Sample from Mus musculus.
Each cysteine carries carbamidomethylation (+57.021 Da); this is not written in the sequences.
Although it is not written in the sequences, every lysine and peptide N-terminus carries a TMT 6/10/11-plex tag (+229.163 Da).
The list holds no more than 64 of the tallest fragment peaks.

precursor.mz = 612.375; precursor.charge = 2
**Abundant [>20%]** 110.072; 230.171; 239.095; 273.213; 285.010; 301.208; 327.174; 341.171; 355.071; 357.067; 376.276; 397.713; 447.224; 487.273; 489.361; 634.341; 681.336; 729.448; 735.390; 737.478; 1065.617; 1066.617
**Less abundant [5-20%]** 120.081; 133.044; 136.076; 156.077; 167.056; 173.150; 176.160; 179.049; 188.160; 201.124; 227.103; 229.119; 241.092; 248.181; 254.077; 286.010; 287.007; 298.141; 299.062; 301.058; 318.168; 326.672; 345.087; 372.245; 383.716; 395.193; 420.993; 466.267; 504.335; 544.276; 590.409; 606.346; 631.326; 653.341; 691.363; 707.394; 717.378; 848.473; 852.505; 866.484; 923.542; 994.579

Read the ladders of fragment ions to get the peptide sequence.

A precursor at m/z 612.375 with charge 2+ means a neutral mass of 1222.735 Da.

y ions in order from the C-terminus, measured from water plus a proton (19.018):
y1 376.276: +357.258 = K(+229.16)
y2 489.361: +113.085 = L/I
y3 590.409: +101.048 = T
y4 737.478: +147.069 = F
y5 852.505: +115.027 = possibly D
y6 923.542: +71.037 = A
Subtract the last y ion from the whole peptide (MH+): 300.20 = A with the terminal +229.16

Beginning at a proton (1.007), read the b ions from the N-terminus:
b1 301.208: +300.201 = A with the terminal +229.16
b2 372.245: +71.037 = A
b3 487.273: +115.028 = possibly D
b4 634.341: +147.068 = F
b5 735.390: +101.049 = T
b6 848.473: +113.083 = L/I
Difference between MH+ less water and the last b ion: 357.26 = K(+229.16)

Result: AA(115.028 Da)FTLK, incomplete where a mass is shown. I and L are not distinguished.

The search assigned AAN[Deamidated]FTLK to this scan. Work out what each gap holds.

115.028 = N[Deamidated] (calculated 115.027)
Peptide mass: 1222.733 Da (calculated).

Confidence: highly likely, 90%
Alternative assignments: AAN[Deamidated]FTIK [less likely, 5%]
Annotated peaks, assuming the first: 376.276: y1 +K, 489.361: y2 +L, 590.409: y3 +T, 737.478: y4 +F, 852.505: y5 +N[Deamidated], 923.542: y6 +A, 301.208: b1 +A, 372.245: b2 +A, 487.273: b3 +N[Deamidated], 634.341: b4 +F, 735.390: b5 +T, 848.473: b6 +L, 717.378: b5-H2O, 273.213: a1, 606.346: a4, 707.394: a5, 120.081: imm F, 230.171: cleaved tag